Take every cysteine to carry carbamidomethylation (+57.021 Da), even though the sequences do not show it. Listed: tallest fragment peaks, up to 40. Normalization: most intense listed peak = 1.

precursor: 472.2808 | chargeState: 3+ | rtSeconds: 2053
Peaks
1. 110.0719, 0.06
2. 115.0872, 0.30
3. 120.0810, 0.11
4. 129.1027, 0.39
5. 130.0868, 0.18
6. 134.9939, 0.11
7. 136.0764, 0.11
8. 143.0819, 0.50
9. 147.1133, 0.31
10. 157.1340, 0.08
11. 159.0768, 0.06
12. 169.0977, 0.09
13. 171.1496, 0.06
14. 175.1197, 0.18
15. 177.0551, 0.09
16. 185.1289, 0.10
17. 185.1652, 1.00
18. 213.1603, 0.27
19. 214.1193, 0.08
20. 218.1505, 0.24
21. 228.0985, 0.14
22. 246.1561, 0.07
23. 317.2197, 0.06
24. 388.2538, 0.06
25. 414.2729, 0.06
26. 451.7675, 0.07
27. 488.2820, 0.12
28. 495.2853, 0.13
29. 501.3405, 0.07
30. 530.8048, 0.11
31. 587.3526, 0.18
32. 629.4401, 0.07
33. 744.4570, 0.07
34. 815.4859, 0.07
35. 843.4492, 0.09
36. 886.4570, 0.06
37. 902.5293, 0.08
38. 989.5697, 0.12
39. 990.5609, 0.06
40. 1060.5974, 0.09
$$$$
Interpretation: VIAAASSADKLAVAK, 0.99
Modified residues: none; Calculated mass: 1413.8191 Da; Precursor error: +1.0 ppm; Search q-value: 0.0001; Order not shown by the fragments: V1-I2
What each peak is: internal AA-CO at 115.0872, y1-H2O at 129.1027, y1-NH3 at 130.0868, internal AA at 143.0819, y1 at 147.1133, internal IA-CO at 157.1340, internal AS at 159.0768, internal IA at 185.1289, a2 at 185.1652, b2 at 213.1603, internal AAA at 214.1193, y2 at 218.1505, y3 at 317.2197, y4 at 388.2538, y9++ at 451.7675, y10++ at 495.2853, y5 at 501.3405, y11++ at 530.8048, y6 at 629.4401, y7 at 744.4570, y8 at 815.4859, y9 at 902.5293, y10 at 989.5697, y11 at 1060.5974

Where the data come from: Proteins were cut into peptides with trypsin. Instrument = Q Exactive; fragmentation = HCD.